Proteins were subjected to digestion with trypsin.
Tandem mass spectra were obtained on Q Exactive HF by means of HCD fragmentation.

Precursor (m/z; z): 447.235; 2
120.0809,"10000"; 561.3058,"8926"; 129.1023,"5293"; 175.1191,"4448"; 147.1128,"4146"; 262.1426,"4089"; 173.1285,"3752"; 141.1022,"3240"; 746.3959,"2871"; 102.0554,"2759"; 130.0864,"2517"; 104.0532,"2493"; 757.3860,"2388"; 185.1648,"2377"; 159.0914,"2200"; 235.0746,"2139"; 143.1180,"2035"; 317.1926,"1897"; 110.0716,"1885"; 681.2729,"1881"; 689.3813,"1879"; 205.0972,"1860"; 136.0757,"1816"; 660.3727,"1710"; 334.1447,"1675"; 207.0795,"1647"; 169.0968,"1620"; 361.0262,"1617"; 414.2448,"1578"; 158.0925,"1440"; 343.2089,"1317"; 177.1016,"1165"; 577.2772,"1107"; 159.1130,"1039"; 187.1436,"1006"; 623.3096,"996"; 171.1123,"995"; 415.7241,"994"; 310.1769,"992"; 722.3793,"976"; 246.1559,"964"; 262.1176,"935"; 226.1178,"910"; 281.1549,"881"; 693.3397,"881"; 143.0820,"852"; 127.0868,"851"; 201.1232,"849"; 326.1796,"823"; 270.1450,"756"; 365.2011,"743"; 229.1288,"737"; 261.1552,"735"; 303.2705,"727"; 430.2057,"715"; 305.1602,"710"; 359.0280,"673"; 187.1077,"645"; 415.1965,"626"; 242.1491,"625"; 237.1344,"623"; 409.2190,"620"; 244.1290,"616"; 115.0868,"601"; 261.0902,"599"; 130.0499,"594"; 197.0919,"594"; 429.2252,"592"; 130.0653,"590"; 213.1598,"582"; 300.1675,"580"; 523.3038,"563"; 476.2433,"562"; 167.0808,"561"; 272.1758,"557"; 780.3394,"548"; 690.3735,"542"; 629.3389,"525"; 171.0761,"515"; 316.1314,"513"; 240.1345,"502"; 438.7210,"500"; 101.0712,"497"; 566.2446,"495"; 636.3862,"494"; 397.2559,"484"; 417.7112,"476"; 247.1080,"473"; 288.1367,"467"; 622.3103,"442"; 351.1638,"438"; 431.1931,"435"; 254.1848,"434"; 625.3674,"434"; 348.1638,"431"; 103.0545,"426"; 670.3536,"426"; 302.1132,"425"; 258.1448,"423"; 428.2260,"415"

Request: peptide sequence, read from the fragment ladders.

The neutral mass calculated from the precursor m/z 447.235 and charge 2+ is 892.455 Da.

y ladder as read from the C-terminus, with water plus a proton (19.018) as the base:
y1 175.1191: +156.1013 = R
y2 246.1559: +71.0368 = A
y3 343.2089: +97.0530 = P
y4 414.2448: +71.0359 = A
y? 689.3813: +275.1365 = possibly F + Q, or K + M(+15.99)
y? 746.3959: +57.0146 = G
What is left from the last y ion to MH+: 147.07 = F

b series read N-terminus first; origin at a proton (1.007):
b2 205.0972: +204.0899 = possibly F + G
b3 262.1176: +57.0204 = G

b 262.1176 plus y 414.2448 differs from the neutral mass plus two protons by 218.11 = possibly A + F

The steps fix FGG<gap 218.11>APAR, where a mass stands for residues that they leave open.

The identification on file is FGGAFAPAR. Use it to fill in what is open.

218.11 = AF (calculated 218.106)
Whole peptide: calculated 892.456 Da, measured 892.455.

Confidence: almost certain, 99%
Identified fragments: 175.1191 = y1, 246.1559 = y2, 343.2089 = y3, 414.2448 = y4, 689.3813 = y7, 746.3959 = y8, 205.0972 = b2, 262.1176 = b3, 158.0925 = y1-NH3, 229.1288 = y2-NH3, 326.1796 = y3-NH3, 177.1016 = a2, 438.7210 = p-NH3++, 240.1345 = internal APA, 120.0809 = imm. F